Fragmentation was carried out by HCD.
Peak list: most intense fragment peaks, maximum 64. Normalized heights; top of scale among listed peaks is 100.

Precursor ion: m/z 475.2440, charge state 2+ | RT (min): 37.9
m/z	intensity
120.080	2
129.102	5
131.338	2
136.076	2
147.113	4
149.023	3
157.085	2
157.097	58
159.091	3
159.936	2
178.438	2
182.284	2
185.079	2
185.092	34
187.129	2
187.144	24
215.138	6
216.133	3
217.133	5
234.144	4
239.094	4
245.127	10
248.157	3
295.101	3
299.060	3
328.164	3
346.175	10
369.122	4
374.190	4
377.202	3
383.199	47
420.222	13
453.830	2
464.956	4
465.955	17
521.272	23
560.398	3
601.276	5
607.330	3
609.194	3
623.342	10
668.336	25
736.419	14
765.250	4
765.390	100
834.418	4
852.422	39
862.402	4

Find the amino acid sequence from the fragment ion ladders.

Converting the precursor at m/z 475.2440 (2+) to neutral mass gives 948.473 Da.

The y ions, taken from the C-terminus, build up from water plus a proton (19.018):
y1 147.113: +128.095 = K
y2 234.144: +87.031 = S
y3 420.222: +186.078 = W
y4 521.272: +101.050 = T
y5 668.336: +147.064 = F
y6 765.390: +97.054 = P
y7 852.422: +87.032 = S
MH+ exceeds the last y ion by 97.06, corresponding to P

We match the spectrum to PSPFTWSK, calculated mass 948.471 Da.

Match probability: 99%
Matched peaks:
immonium F: 120.080
y1-H2O: 129.102
y1: 147.113
a2: 157.097
immonium W: 159.091
b2: 185.092
y2-H2O: 216.133
int PF-CO: 217.133
y2: 234.144
int PF: 245.127
int PFT-H2O: 328.164
int PFT: 346.175
y6-H2O²⁺: 374.190
y6²⁺: 383.199
y3: 420.222
y4: 521.272
y5: 668.336
y6: 765.390
y7-H2O: 834.418
y7: 852.422